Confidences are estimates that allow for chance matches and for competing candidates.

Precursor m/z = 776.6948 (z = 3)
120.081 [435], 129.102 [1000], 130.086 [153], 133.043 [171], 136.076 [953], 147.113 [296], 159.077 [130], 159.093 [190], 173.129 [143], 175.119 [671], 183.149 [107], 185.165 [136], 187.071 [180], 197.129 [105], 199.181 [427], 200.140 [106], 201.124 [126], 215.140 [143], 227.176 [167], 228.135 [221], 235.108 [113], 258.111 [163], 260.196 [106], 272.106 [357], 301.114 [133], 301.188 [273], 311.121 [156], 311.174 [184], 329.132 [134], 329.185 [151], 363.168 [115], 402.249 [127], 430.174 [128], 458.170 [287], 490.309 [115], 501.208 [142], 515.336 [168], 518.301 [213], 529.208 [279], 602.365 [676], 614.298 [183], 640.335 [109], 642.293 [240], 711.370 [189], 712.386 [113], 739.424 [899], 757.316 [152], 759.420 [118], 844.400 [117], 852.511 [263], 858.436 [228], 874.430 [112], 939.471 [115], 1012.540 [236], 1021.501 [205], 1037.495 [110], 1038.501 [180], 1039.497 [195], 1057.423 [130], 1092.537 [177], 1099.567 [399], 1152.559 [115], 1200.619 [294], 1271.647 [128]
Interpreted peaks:
y1: 175.119
y3: 402.249
y4: 515.336
y5: 602.365
y6: 739.424
y7: 852.511
y8: 1012.540
y9: 1099.567
y10: 1200.619
y11: 1271.647
b2: 272.106
b3: 329.132
b4: 458.170
b5: 529.208
b6: 642.293
b7: 757.316
b10: 1057.423
b3-H2O: 311.121
a4: 430.174
a6: 614.298
GEA internal: 258.111
DAN internal: 301.114
imm(C(cam)): 133.043
Best match: C(+39.99)KGEALDANDATSC(+57.02)IHSLNIR
Confidence: moderate, 75%
Other candidates: none of these (very weak, 25%)
Measured neutral mass: 2327.063 Da

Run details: The protease used was trypsin. Fragment spectra were generated by HCD and measured on Q Exactive HF.